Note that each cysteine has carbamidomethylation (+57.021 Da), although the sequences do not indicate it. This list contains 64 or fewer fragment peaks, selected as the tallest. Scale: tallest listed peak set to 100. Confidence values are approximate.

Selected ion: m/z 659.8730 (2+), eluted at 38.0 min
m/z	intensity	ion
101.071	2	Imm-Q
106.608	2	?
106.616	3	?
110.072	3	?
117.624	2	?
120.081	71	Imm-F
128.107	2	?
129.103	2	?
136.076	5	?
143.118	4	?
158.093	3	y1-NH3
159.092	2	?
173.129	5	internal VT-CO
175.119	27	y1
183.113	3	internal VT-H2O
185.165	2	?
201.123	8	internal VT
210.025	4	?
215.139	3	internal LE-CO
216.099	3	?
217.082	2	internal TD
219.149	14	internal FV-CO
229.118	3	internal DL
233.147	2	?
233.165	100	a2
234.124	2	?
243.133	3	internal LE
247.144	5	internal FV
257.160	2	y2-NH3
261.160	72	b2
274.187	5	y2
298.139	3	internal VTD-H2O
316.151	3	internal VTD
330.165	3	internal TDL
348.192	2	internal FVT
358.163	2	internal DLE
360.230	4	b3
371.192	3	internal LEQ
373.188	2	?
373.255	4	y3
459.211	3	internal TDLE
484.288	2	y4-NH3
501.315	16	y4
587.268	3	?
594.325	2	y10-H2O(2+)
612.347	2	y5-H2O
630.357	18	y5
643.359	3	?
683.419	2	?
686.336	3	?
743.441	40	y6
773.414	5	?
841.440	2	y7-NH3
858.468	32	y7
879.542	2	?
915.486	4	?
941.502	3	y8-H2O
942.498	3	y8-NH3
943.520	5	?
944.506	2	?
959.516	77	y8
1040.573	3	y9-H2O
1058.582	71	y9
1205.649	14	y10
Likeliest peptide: IFVTDLEQVVR [near certain, 99%]
PTMs: none
Calculated monoisotopic mass: 1317.7293 Da
Precursor error: +1.7 ppm
Matched intensity: 90%
Bonds covered: 10 of 10
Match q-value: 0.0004
Measured neutral mass: 1317.731 Da
Order taken from the database: none

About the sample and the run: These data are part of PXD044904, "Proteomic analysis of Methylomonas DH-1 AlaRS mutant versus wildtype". In terms of species, the sample is from Methylomonas sp. Sample details: strain: DH-1; material: cells; medium: nitrate mineral salts medium with 20% methane. Proteolysis: trypsin. Spectra from Q Exactive Plus, fragmentation method HCD.